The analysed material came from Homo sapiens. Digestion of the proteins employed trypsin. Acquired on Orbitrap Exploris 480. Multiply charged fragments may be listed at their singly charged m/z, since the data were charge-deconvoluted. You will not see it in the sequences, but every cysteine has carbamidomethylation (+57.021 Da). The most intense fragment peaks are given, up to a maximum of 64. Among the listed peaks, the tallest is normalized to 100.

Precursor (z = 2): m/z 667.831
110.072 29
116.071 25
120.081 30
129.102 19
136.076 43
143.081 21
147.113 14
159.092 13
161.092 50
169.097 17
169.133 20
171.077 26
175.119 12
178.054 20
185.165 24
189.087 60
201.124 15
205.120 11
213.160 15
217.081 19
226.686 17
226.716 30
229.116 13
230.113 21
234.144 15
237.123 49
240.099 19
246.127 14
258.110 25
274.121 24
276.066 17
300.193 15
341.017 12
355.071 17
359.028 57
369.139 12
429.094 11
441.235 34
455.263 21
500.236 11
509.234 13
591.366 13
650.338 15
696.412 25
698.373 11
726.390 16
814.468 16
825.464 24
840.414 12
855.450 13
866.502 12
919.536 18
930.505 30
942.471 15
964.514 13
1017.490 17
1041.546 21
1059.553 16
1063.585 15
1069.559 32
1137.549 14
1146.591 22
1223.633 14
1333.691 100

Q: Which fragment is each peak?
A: y2 +VS (205.120); y4 +HI (455.263); y6 +IQ (696.412); y8 +SF (930.505); y9 +E (1059.553); y10 +S (1146.591); b2 +ST (189.087); b9++ (509.234); y3-H2O (300.193); y7-H2O (825.464); y9-H2O (1041.546); b2-H2O (171.077); b3-H2O (258.110); b9-H2O++ (500.236); a2 (161.092); imm. H (110.072); imm. F (120.081)

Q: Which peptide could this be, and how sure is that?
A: STSESFIQHIVS - firm

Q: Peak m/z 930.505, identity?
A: The peak at m/z 930.505 comes from y8, that is, the last 8 residues (SFIQHIVS), charge 1+.

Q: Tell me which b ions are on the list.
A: b2 and b9.